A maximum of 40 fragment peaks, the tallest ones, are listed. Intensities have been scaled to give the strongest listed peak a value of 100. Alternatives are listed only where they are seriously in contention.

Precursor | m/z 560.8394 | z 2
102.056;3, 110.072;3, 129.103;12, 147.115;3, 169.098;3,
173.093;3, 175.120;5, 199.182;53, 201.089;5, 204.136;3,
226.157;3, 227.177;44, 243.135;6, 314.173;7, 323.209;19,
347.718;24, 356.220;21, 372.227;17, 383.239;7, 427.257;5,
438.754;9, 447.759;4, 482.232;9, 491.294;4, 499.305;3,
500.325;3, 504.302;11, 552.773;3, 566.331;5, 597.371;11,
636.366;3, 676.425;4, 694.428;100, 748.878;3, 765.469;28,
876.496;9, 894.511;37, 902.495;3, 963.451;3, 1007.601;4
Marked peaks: 147.115 is y1 +K; 204.136 is y2 +G; 372.227 is y4 +PA; 500.325 is y5 +K; 597.371 is y6 +P; 694.428 is y7 +P; 347.718 is y7(2+); 765.469 is y8 +A; 383.239 is y8(2+); 894.511 is y9 +E; 447.759 is y9(2+); 1007.601 is y10 +L; 504.302 is y10(2+); 227.177 is b2 +LL; 356.220 is b3 +E; 427.257 is b4 +A; 129.103 is y1-H2O; 876.496 is y9-H2O; 438.754 is y9-H2O(2+); 199.182 is a2; 169.098 is internal-AP; 173.093 is internal-EA-CO; 201.089 is internal-EA; 226.157 is internal-PK; 243.135 is internal-LE; 314.173 is internal-LEA; 323.209 is internal-PPK; 102.056 is imm E
First choice: LLEAPPKPAGK - 90%
PTMs: none | Cleavages seen: 9 of 10 | Protein: Leucine--tRNA ligase (leuS, A0A1M6FH36) | Location: 697-707 | Termini: one end was not made by the enzyme | Order not shown by the fragments: P8-A9

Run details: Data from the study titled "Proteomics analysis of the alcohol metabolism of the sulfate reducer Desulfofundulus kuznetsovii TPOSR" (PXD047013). The sample analysed here came from Desulfofundulus sp. TPOSR. Recorded for this sample: strain: TPOSR (DSM 110707); genome: GCF_011393055.1; material: cells; treatment: methanol (20 mM) as electron donor; time: mid-exponential phase. Protease: trypsin. The measurements used Orbitrap Exploris 480 as the mass spectrometer and HCD for fragmentation.